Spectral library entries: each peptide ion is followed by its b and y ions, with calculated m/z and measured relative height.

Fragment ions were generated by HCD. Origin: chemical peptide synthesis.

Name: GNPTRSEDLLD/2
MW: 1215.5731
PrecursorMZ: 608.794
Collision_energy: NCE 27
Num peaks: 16
134.045 12 y1
172.072 16 b2
247.129 72 y2
429.191 3 b8^2
475.240 2 y4
485.733 37 b9^2
523.262 40 y9^2
526.273 5 b5
542.275 18 b10^2
742.348 8 b7
847.416 3 y7
857.375 27 b8
948.463 2 y8
970.459 100 b9
1045.516 25 y9
1083.543 5 b10

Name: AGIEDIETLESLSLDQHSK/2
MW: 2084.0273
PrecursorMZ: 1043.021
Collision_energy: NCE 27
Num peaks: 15
371.204 40 y3
486.219 60 b5
499.262 40 y4
614.289 20 y5
728.346 40 b7
814.405 100 y7
829.394 40 b8
927.489 40 y8
942.478 20 b9
1014.521 80 y9
1143.564 100 y10
1256.648 60 y11
1357.696 80 y12
1358.669 80 b13
1486.738 80 y13

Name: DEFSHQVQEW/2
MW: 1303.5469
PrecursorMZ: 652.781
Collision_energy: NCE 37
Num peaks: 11
205.097 72 y1
245.077 37 b2
334.140 3 y2
372.651 2 b6^2
392.145 6 b3
479.177 5 b4
616.236 34 b5
744.295 100 b6
843.363 42 b7
971.422 15 b8
1100.464 5 b9

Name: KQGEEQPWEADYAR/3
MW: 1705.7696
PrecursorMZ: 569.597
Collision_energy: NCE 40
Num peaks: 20
175.119 50 y1
246.156 14 y2
257.161 11 b2
286.637 2 b5^2
314.182 3 b3
350.667 2 b6^2
399.193 2 b7^2
409.219 97 y3
443.225 12 b4
492.233 1 b8^2
504.233 3 y8^2
524.246 28 y4
572.267 25 b5
595.283 84 y5
700.326 47 b6
724.326 100 y6
797.379 3 b7
910.405 38 y7
983.458 3 b8
1007.458 21 y8

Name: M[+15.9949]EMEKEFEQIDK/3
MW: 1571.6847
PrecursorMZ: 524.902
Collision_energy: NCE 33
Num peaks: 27
147.113 82 y1
252.145 3 y4^2
262.140 100 y2
277.085 30 b2
375.224 50 y3
390.200 8 y6^2
397.657 2 b6^2
408.126 16 b3
471.191 2 b7^2
503.282 46 y4
518.769 36 y8^2
535.712 4 b8^2
537.168 8 b4
583.290 28 y9^2
599.741 3 b9^2
632.325 52 y5
648.811 53 y10^2
656.283 1 b10^2
713.332 17 y11^2
779.393 57 y6
794.306 8 b6
908.436 38 y7
941.374 2 b7
1036.531 10 y8
1070.417 2 b8
1165.573 5 y9
1198.475 1 b9

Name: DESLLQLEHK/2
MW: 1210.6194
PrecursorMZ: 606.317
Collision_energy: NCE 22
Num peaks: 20
147.113 18 y1
245.077 46 b2
284.172 29 y2
332.109 39 b3
384.224 4 y6^2
413.214 21 y3
440.766 12 y7^2
445.193 27 b4
484.282 100 y8^2
526.298 31 y4
548.803 36 y9^2
558.277 25 b5
654.357 63 y5
686.336 10 b6
767.441 95 y6
799.420 11 b7
880.525 22 y7
928.462 10 b8
967.557 51 y8
1065.521 15 b9

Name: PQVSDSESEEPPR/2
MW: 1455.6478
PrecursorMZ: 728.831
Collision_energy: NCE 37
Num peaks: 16
175.119 10 y1
226.119 100 b2
272.172 5 y2
325.187 16 b3
369.224 65 y3
498.267 12 y4
527.246 4 b5
614.278 2 b6
627.310 3 y5
714.342 21 y6
843.384 9 y7
930.416 39 y8
1045.443 16 y9
1132.475 62 y10
1231.544 57 y11
1359.602 6 y12

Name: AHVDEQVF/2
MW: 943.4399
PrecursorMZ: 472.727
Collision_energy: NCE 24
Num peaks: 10
166.086 63 y1
209.103 3 b2
265.155 12 y2
308.172 4 b3
340.654 17 b6^2
390.188 5 b7^2
423.199 4 b4
552.241 9 b5
680.300 100 b6
779.368 69 b7